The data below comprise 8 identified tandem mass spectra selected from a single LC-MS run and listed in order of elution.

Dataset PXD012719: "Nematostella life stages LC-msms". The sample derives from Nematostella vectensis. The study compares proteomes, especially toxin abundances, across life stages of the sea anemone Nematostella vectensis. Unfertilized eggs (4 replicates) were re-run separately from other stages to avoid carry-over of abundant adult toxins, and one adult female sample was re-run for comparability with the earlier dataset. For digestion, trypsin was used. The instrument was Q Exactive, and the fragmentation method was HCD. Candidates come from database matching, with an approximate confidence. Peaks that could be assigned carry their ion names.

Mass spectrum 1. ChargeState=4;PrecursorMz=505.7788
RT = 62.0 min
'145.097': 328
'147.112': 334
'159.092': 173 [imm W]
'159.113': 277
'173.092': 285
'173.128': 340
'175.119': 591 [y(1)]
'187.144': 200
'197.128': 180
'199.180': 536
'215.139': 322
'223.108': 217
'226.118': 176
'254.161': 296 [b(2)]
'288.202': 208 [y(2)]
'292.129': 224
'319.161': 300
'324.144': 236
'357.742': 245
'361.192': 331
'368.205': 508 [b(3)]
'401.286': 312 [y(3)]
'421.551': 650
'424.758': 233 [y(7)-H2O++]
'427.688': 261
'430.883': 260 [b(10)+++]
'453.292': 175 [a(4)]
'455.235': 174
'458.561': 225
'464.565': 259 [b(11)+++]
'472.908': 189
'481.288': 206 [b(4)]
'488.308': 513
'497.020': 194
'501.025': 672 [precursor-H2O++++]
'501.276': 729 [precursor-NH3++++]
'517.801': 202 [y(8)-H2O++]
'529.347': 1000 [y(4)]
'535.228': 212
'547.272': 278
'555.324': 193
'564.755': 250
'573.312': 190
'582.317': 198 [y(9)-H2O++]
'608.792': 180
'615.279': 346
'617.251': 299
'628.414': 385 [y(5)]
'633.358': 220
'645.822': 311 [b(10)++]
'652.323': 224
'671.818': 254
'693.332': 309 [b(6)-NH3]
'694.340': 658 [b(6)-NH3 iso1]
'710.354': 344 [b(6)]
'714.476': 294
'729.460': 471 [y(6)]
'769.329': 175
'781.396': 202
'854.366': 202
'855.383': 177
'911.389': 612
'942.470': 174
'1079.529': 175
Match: RPNLNDKEWHTVQIIR as its M+1 isotope (secure)
Chemical formula: C89H143N29O25
Monoisotopic mass: 2018.0810 Da
Cleavages seen: 10 of 15
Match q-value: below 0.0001
Order not shown by the fragments: R1-P2, N5-D6, K7-H10

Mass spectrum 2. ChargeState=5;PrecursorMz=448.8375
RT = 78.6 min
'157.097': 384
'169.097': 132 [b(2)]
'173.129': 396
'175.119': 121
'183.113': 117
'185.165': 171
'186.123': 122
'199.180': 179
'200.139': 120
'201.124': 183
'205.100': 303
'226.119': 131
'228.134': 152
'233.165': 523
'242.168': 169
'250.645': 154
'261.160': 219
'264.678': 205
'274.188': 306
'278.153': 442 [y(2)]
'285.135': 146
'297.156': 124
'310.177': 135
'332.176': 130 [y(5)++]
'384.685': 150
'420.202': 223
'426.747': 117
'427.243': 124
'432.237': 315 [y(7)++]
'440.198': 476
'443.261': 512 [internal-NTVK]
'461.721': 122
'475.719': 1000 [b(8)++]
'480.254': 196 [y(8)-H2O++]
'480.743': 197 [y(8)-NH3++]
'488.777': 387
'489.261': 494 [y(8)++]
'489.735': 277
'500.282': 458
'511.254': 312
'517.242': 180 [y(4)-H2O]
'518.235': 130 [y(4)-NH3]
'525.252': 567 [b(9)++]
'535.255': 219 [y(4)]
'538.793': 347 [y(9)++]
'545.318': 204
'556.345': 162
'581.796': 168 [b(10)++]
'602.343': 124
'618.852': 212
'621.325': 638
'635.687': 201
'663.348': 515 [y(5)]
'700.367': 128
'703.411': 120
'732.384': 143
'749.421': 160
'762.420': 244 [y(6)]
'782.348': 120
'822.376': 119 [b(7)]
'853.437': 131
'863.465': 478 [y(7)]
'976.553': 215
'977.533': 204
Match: APTFHHMQVLVNTVKQEMK as its M+2 isotope (secure)
Chemical formula: C99H160N28O27S2
Monoisotopic mass: 2237.1449 Da
Cleavages seen: 11 of 18
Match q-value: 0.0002
From protein: Vitellogenin (NEMVEDRAFT_v1g205229, A7S177)
Protein's organism: Nematostella vectensis
Order not shown by the fragments: A1-P2, T3-M7, Q16-E17, M18-K19

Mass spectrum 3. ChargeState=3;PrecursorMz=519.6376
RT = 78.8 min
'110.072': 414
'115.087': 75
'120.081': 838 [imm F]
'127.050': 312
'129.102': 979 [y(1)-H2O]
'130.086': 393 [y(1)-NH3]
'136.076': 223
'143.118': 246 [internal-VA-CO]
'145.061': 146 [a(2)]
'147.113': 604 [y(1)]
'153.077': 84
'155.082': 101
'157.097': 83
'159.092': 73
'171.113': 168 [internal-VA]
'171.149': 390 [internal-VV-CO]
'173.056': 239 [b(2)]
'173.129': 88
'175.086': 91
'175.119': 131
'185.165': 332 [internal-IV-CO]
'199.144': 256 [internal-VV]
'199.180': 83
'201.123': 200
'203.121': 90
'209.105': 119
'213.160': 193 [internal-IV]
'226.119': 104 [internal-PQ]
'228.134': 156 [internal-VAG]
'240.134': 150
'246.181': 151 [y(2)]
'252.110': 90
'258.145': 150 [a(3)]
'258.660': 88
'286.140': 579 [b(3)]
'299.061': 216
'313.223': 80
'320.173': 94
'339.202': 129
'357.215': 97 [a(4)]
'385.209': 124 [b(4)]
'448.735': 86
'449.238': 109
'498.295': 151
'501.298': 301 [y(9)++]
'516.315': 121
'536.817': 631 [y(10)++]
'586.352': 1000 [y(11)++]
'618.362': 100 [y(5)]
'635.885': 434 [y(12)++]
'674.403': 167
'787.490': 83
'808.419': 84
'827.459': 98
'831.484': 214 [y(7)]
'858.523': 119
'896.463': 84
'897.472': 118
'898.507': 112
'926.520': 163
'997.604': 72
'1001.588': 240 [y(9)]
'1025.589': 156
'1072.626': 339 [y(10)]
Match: GDIVVAGIGRPQFVK as its M+1 isotope (secure)
Chemical formula: C71H118N20O19
Monoisotopic mass: 1554.8882 Da
Cleavages seen: 9 of 14
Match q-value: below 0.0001
From protein: C-1-tetrahydrofolate synthase, cytoplasmic (NEMVEDRAFT_v1g158170, A7RG51)
Protein's organism: Nematostella vectensis
Order not shown by the fragments: G1-D2, G7-I8, G9-R10, P11-F13

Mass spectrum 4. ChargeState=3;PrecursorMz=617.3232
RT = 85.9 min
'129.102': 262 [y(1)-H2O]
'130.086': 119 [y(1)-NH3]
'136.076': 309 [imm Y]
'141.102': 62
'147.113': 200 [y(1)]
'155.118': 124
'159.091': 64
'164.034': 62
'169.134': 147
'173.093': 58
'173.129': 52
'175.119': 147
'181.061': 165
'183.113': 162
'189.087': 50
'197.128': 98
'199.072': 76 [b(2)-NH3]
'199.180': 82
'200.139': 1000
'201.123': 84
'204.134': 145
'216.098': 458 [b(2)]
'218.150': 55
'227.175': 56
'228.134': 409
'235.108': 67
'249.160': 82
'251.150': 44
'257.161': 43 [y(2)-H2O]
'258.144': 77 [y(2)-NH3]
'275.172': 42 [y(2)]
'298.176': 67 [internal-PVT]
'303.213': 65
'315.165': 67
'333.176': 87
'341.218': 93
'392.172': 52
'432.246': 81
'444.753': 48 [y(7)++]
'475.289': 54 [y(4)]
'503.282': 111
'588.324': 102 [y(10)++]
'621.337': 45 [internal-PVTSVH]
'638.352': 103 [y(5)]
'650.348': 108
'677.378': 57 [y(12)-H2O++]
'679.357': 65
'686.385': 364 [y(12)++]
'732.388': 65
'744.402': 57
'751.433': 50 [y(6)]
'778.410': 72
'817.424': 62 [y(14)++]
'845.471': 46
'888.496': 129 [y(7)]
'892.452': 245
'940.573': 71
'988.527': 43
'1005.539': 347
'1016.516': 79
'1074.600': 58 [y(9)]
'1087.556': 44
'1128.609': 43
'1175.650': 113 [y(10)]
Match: SQFDPVTSVHIYSIQK as its M+1 isotope (secure)
Chemical formula: C84H129N21O26
Monoisotopic mass: 1847.9418 Da
Cleavages seen: 10 of 15
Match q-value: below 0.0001
From protein: DNA polymerase delta subunit 3 (NEMVEDRAFT_v1g218204, A7SVP8)
Protein's organism: Nematostella vectensis
Order not shown by the fragments: S1-Q2, F3-D4, P5-V6, S8-V9, S13-I14

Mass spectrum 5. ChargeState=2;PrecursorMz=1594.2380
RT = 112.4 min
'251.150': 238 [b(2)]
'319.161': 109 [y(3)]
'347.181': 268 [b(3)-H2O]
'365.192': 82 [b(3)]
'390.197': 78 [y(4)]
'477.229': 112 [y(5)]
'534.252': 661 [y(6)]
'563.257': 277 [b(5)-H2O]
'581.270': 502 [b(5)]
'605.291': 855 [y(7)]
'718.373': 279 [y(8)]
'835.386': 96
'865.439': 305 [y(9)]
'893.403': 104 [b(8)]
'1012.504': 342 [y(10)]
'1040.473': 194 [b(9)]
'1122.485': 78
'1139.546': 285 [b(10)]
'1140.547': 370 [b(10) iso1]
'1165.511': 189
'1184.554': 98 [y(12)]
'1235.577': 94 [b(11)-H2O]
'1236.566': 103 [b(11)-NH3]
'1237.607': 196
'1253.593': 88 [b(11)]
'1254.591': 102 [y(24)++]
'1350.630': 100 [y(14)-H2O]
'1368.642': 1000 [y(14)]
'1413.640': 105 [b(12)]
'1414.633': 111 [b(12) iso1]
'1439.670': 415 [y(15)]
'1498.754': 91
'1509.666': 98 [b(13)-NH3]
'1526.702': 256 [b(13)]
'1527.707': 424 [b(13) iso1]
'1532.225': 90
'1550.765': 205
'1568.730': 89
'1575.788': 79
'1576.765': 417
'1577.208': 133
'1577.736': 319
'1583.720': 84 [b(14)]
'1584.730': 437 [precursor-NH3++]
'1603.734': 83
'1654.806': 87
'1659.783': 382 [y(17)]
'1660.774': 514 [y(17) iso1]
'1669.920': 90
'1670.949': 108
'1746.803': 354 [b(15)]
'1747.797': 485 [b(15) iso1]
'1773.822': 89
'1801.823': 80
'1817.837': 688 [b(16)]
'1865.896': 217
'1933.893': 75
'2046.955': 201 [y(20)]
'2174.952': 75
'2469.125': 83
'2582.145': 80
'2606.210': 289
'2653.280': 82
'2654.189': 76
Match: HLNSEPTNFVNC(+57.02)IGYAPSGDFFIAGSADGK as its M+2 isotope (secure)
Chemical formula: C141H205N37O46S
Monoisotopic mass: 3184.4560 Da
Cleavages seen: 22 of 29
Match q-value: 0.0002
From protein: Actin-interacting protein 1 (NEMVEDRAFT_v1g164461, A7RZB4)
Protein's organism: Nematostella vectensis
Order not shown by the fragments: H1-L2, S4-E5, T7-N8, P17-S18, G19-D20, D28-K30

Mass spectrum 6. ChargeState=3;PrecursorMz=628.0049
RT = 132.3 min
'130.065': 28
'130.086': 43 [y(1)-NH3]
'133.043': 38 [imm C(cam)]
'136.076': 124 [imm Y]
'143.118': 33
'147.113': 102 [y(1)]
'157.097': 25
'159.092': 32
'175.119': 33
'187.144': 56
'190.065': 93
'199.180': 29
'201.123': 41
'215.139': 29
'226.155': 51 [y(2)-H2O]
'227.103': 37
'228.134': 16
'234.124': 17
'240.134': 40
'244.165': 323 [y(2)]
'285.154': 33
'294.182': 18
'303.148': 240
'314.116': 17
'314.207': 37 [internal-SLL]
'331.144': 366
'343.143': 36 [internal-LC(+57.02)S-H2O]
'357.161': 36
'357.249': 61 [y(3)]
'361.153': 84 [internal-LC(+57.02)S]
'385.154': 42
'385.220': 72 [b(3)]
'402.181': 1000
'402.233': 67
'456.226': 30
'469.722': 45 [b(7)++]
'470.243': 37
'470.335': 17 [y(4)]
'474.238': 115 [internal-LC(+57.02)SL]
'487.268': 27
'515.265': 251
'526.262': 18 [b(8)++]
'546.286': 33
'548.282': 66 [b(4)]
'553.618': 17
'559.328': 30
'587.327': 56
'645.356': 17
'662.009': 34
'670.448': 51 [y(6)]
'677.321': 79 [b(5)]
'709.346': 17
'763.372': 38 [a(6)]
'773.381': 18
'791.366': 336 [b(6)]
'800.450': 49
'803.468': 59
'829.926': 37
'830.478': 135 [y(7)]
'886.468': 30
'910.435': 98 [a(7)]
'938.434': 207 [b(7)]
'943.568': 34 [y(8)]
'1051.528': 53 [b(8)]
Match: RIDYENFLC(+57.02)SLLIPK as its M+1 isotope (secure)
Chemical formula: C86H137N21O24S
Monoisotopic mass: 1879.9866 Da
Cleavages seen: 11 of 14
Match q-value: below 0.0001
From protein: NADH dehydrogenase (ubiquinone) complex I, assembly factor 6 (NEMVEDRAFT_v1g122732, A7SLG0)
Protein's organism: Nematostella vectensis
Order not shown by the fragments: R1-D3, S10-L11

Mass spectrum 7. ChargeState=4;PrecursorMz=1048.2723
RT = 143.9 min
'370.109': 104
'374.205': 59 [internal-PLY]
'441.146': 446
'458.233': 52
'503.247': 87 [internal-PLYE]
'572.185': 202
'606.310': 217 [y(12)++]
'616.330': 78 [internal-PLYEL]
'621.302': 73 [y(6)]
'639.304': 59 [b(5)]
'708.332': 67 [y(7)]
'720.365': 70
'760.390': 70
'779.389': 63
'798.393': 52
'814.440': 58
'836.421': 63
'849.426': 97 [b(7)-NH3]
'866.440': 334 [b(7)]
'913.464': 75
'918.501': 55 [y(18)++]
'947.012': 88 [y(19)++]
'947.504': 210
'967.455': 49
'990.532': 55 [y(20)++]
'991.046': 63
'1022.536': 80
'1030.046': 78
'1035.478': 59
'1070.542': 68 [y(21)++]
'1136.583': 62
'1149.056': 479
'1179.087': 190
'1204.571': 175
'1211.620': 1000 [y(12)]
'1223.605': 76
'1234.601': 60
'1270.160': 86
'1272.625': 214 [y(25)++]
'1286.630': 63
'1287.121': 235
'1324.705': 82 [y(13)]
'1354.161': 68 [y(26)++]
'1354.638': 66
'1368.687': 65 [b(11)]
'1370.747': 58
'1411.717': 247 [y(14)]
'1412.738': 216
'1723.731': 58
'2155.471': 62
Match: YFQSINIPLYELYGMSEC(+57.02)SGPLTISIPGHVLSGSC(+57.02)GIK as its M+2 isotope (probable)
Chemical formula: C188H291N45O57S3
Monoisotopic mass: 4187.0418 Da
Cleavages seen: 14 of 37
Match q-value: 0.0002
From protein: long-chain-fatty-acid--CoA ligase (NEMVEDRAFT_v1g231022, A7SW65)
Protein's organism: Nematostella vectensis
Order not shown by the fragments: Y1-I5, N6-I7, P8-E11, G14-E17, P21-I24, P27-L31, G33-K38

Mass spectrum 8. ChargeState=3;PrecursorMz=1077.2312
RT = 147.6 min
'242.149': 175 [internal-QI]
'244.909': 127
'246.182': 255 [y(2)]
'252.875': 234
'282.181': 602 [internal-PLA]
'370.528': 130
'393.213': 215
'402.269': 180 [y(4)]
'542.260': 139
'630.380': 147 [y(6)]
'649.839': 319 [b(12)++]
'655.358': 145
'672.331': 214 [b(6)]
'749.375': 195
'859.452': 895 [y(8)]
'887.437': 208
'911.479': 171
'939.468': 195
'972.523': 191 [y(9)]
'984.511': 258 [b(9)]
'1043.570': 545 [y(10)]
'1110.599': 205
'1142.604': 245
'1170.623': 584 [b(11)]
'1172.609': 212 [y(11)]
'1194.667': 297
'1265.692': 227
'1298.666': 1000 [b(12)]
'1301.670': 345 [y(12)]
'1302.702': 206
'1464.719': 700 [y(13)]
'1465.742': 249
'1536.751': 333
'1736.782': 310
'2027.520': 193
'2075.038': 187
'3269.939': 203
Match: LSAREDQIASVQPLALAYEEALNDVEGVVK as its M+2 isotope (probable)
Chemical formula: C141H231N37O49
Monoisotopic mass: 3226.6721 Da
Cleavages seen: 13 of 29
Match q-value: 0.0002
From protein: Uncharacterized protein (NEMVEDRAFT_v1g221287, A7T2A4)
Protein's organism: Nematostella vectensis
Order not shown by the fragments: L1-D6, Q7-A9, S10-V11, P13-A17, N23-D24, V25-E26, G27-V28, V29-K30